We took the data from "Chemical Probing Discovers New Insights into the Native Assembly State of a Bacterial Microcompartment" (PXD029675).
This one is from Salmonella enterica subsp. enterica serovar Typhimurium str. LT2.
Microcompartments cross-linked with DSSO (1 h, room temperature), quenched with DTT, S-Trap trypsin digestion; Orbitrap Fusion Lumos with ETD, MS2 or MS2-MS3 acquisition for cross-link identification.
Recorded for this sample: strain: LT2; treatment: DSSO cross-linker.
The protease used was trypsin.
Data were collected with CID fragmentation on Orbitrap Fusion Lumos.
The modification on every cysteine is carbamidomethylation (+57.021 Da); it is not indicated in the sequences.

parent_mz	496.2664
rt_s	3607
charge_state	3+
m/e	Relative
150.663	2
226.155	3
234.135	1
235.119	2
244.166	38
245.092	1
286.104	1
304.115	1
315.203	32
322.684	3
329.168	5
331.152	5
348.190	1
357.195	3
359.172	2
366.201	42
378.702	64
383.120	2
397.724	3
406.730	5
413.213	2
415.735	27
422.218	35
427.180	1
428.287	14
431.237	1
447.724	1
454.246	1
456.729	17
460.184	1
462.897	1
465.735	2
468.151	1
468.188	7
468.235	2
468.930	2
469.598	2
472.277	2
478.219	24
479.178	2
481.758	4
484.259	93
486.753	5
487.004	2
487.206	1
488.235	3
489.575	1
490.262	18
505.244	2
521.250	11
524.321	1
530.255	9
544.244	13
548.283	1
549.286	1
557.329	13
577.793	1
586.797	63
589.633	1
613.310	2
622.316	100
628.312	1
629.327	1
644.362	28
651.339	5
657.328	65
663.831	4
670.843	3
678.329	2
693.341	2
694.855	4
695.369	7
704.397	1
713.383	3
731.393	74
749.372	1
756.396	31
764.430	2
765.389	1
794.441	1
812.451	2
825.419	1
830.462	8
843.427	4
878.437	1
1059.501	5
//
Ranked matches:
- M(ox)PDALLVSSELAPK 70%
- PM(ox)DALLVSSELAPK 30%
These differ by one swap of neighbours.
Measured neutral mass: 1485.777 Da
Interpreted peaks for the leading candidate:
244.166: y2
315.203: y3
428.287: y4
557.329: y5
644.362: y6
322.684: y6^2
731.393: y7
366.201: y7^2
830.462: y8
415.735: y8^2
472.277: y9^2
544.244: b5
657.328: b6
756.396: b7
843.427: b8
1059.501: b10
226.155: y2-H2O
713.383: y7-H2O
357.195: y7-H2O^2
812.451: y8-H2O
406.730: y8-H2O^2
825.419: b8-H2O
490.262: parent-H2O^3
286.104: int. SSE-H2O
304.115: int. SSE